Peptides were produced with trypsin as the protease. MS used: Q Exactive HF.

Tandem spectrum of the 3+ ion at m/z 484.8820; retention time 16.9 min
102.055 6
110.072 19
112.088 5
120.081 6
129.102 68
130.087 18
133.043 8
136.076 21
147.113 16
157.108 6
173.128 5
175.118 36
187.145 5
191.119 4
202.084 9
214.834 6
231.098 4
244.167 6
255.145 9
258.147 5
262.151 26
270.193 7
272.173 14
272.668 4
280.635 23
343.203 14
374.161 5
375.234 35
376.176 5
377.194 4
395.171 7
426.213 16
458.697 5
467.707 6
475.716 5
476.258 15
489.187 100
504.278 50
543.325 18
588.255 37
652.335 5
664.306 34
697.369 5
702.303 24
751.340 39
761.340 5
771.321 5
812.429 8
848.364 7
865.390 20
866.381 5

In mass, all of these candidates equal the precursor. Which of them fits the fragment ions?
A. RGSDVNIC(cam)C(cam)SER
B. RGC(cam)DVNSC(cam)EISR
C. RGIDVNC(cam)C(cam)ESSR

It's B: RGC(cam)DVNSC(cam)EISR. Matching b and y ions: 1 for A, 13 for B and 2 for C.

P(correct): 0.99
Fragment annotation: 102.055 = E immonium | 112.088 = R-NH3 immonium | 133.043 = C(cam) immonium | 157.108 = y1-H2O | 175.118 = y1 | 202.084 = NS internal | 262.151 = y2 | 374.161 = b3 | 375.234 = y3 | 376.176 = y6 2+ | 395.171 = b7 2+ | 489.187 = b4 | 504.278 = y4 | 588.255 = b5 | 664.306 = y5 | 702.303 = b6 | 751.340 = y6 | 771.321 = b7-H2O | 848.364 = y7-NH3 | 865.390 = y7